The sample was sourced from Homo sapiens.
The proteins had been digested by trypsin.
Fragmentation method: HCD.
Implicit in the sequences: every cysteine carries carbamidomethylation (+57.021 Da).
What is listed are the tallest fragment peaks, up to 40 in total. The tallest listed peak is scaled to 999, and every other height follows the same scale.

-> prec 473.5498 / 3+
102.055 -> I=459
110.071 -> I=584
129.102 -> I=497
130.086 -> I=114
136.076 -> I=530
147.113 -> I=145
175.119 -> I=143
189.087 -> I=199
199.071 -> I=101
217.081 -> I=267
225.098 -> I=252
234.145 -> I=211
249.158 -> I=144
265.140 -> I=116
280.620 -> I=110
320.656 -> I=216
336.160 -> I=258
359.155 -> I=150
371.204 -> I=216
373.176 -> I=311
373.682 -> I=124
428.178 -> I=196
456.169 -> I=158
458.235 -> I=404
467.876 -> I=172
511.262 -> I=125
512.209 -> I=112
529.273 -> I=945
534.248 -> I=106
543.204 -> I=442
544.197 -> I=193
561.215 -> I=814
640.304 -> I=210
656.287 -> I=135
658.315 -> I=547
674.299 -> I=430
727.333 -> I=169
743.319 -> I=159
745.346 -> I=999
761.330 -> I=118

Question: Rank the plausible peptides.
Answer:
  KDDDSLSEASHSK (high)

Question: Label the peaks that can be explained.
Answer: 102.055 -> immonium E; 110.071 -> immonium H; 129.102 -> y1-H2O; 130.086 -> y1-NH3; 147.113 -> y1; 189.087 -> SE-CO internal; 199.071 -> SE-H2O internal; 217.081 -> SE internal; 225.098 -> SH internal; 234.145 -> y2; 265.140 -> y5^2; 320.656 -> y6-H2O^2; 359.155 -> b3; 371.204 -> y3; 373.176 -> y7^2; 456.169 -> b4-H2O; 458.235 -> y4; 467.876 -> precursor-NH3^3; 511.262 -> y5-H2O; 529.273 -> y5; 543.204 -> b5-H2O; 561.215 -> b5; 640.304 -> y6-H2O; 656.287 -> b6-H2O; 658.315 -> y6; 674.299 -> b6; 727.333 -> y7-H2O; 743.319 -> b7-H2O; 745.346 -> y7; 761.330 -> b7

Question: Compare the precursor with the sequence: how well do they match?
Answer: Theoretical m/z = 473.5513, thus error = -3.2 ppm.